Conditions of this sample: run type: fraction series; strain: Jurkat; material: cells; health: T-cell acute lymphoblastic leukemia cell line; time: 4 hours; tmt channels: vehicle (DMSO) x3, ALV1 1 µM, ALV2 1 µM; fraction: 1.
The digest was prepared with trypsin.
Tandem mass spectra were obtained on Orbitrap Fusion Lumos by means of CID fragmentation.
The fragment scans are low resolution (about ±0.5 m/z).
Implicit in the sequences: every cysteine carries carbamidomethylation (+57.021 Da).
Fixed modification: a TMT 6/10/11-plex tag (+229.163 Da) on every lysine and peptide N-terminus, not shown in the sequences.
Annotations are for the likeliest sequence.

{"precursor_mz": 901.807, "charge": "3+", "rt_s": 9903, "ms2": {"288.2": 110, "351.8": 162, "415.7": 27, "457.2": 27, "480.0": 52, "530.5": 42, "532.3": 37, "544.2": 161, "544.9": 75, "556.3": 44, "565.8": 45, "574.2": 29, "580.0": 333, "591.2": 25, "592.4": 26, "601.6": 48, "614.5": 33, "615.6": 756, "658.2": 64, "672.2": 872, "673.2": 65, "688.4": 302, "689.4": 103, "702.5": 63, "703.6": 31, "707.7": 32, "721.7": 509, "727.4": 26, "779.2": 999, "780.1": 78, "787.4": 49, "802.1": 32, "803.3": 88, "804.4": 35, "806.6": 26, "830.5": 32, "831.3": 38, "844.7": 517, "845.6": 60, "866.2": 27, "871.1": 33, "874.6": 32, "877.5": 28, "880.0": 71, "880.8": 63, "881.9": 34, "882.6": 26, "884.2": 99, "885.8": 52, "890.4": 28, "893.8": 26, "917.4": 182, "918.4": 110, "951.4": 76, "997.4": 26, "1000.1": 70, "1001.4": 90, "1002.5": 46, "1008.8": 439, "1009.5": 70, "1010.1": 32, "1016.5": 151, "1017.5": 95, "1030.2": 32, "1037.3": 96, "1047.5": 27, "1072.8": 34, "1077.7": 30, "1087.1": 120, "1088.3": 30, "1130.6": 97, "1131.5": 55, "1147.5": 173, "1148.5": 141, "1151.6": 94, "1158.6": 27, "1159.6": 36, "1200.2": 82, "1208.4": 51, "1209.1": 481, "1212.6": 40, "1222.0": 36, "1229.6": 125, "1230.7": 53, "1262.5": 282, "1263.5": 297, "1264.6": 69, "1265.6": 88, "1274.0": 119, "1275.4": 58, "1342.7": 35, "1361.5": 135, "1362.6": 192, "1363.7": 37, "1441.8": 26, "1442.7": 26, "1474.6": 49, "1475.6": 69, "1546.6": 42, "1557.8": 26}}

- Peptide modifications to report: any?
  Modifications to report: none.

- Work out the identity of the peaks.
  288.2 y2+ +LR, 532.3 y4+ +ED, 688.4 y6+ +GV, 803.3 y7+ +D, 917.4 y8+ +N, 1016.5 y9+ +V, 1147.5 y10+ +M, 574.2 y10++, 1262.5 y11+ +D, 1361.5 y12+ +V, 1001.4 y18++, 702.5 b2+ +KD, 351.8 b2++, 830.5 b3+ +Q, 415.7 b3++, 544.2 b5++ +QE, 1158.6 b6+ +A, 580.0 b6++, 1229.6 b7+ +A, 615.6 b7++, 1342.7 b8+ +L, 672.2 b8++, 1441.8 b9+ +V, 721.7 b9++, 779.2 b10++ +D, 844.7 b11++ +M, 1008.8 b14++ +VND, 1037.3 b15++ +G, 1151.6 b17++ +VE, 1209.1 b18++ +D, 1265.6 b19++ +L, 1130.6 a6+ or y10-NH3+, 689.4 y6+ isotope, 703.6 b2+ isotope, 804.4 y7+ isotope, 918.4 y8+ isotope, 1017.5 y9+ isotope, 1148.5 y10+ isotope, 1230.7 b7+ isotope, 1442.7 b9+ isotope

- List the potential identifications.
  KDQQEAALVDMVNDGVEDLR [99%]

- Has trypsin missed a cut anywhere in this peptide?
  missed=1; after K1.

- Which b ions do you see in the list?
  b2, b3, b5, b6, b7, b8, b9, b10, b11, b14, b15, b17, b18 and b19.